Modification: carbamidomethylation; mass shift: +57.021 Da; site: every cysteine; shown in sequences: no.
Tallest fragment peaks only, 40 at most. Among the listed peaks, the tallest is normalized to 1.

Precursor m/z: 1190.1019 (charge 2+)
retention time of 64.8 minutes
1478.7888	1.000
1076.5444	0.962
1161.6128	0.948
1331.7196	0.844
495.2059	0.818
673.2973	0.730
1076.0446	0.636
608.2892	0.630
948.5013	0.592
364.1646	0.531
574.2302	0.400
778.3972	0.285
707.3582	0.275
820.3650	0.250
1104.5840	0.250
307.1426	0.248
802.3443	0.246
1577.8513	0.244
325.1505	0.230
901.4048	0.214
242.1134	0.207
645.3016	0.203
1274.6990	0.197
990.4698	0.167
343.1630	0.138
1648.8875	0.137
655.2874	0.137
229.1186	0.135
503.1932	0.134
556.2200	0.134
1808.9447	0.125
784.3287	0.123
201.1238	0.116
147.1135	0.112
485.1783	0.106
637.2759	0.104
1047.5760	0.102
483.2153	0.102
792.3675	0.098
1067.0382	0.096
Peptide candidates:
1. VEPGSTCAVFGLGGVGLAVIMGCK - 99%
Matched intensity: 83%; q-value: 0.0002; Protein: Alcohol dehydrogenase class-3 (ADH5, Q3ZC42); Location: 189-212; Order taken from the database: V1-E2, P3-T6, G16-L17
Annotated peaks: y1 (147.1135); a2 (201.1238); b2 (229.1186); int. PGS (242.1134); y2 (307.1426); int. PGST (343.1630); y3 (364.1646); y4 (495.2059); int. PGSTC (503.1932); int. PGSTCA (574.2302); y5 (608.2892); y6 (707.3582); y7 (778.3972); b8-18 (784.3287); b8 (802.3443); b9 (901.4048); y9 (948.5013); y10 (1047.5760); y22-18(2+) (1067.0382); y22(2+) (1076.0446); y22(2+) M+1 (1076.5444); y11 (1104.5840); y12 (1161.6128); y13 (1274.6990); y14 (1331.7196); y15 (1478.7888); y16 (1577.8513); y17 (1648.8875); y18 (1808.9447)

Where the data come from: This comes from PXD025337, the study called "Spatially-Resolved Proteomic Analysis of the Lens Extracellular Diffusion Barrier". Species of origin: Bos taurus. Experimental condition: material: lens cortex (laser capture microdissected). Enzyme used for proteolysis: trypsin. Spectra from Q Exactive Plus, fragmentation method HCD.